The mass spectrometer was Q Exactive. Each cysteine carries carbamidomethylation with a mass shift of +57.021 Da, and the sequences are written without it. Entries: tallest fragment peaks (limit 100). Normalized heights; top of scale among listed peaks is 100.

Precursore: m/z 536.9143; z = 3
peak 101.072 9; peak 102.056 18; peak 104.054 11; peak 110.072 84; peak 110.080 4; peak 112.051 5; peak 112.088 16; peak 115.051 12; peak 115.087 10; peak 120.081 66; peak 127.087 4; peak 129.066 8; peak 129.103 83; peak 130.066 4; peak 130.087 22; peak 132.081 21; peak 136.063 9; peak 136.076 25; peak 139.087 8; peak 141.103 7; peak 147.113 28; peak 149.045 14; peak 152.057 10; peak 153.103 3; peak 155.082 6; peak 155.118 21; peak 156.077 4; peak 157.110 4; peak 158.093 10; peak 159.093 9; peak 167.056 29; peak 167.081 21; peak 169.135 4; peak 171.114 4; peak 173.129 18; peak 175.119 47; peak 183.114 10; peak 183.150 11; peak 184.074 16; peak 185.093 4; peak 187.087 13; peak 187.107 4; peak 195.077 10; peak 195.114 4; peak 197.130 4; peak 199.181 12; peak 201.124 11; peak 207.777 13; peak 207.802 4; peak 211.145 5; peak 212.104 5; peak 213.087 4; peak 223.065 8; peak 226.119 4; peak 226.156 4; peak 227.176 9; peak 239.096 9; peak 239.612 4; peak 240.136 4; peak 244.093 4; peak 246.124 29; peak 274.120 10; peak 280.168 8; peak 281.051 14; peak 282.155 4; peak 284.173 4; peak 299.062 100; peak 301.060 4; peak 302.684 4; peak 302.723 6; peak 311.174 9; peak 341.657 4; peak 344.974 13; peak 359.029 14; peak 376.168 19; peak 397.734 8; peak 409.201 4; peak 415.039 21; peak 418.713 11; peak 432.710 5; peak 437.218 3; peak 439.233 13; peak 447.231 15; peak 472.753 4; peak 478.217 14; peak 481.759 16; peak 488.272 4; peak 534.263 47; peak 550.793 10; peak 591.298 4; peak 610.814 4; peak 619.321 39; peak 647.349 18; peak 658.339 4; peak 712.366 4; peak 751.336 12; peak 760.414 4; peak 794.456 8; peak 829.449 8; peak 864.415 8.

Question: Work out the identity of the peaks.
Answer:
mz,ion
175.119,y1 +R
447.231,y4 +GNT
534.263,y5 +S
647.349,y6 +L
274.120,b2 +SW
341.657,b5++ +HRD
157.110,y1-H2O
158.093,y1-NH3
829.449,y8-H3PO4
550.793,y10-H3PO4++
619.321,y11-H3PO4++
712.366,y12-H3PO4++
376.168,b6-H3PO4++
864.415,b7-H3PO4
432.710,b7-H3PO4++
246.124,a2
409.201,internal HRD
110.072,H immonium
112.088,R-NH3 immonium
159.093,W immonium

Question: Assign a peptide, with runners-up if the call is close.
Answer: SWHRDS[Phospho]ILSGNTR
Conf.: high

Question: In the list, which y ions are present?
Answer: y1, y4, y5 and y6.

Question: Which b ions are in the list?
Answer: b2 and b5.

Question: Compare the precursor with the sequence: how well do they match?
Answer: The m/z calculates to 536.9141, so the error is +0.3 ppm.

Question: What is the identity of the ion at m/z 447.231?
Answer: The peak at m/z 447.231 belongs to y4, i.e. the last 4 residues (GNTR), charge 1+.